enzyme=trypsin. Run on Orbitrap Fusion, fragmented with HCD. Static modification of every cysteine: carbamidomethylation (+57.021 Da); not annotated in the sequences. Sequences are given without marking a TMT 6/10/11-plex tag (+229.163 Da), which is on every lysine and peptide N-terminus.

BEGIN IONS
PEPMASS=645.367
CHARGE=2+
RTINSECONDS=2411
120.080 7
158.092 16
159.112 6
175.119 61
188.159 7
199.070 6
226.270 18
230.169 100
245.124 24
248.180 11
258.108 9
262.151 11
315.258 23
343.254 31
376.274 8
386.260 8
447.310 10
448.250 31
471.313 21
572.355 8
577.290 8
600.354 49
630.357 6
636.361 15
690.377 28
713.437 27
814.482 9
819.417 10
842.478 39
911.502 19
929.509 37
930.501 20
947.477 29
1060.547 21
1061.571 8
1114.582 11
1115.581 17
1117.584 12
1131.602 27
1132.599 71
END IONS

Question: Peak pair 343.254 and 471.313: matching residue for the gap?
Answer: Spacing 128.059 -> glutamine (Q), residue mass 128.059.

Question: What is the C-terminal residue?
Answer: Arginine, symbol R.

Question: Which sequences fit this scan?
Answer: LQELESVSR
Conf.: confident, 99%

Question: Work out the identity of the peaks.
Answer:
- y1-17, 158.09
- y1, 175.12
- cleaved tag, 230.17
- y2-17, 245.12
- int QE, 258.11
- y2, 262.15
- a1, 315.26
- b1, 343.25
- y4, 448.25
- b2, 471.31
- a3, 572.36
- y5, 577.29
- b3, 600.35
- prec-18(2+), 636.36
- y6, 690.38
- b4, 713.44
- a5, 814.48
- y7, 819.42
- b5, 842.48
- b6-18, 911.50
- b6, 929.51
- y8, 947.48

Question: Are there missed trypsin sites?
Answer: It has none.

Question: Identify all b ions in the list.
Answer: b1, b2, b3, b4, b5 and b6.

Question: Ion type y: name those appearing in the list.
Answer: y1, y2, y4, y5, y6, y7 and y8.

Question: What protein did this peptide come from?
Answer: Antiviral innate immune response receptor RIG-I (RIGI, O95786), residues 594 to 602.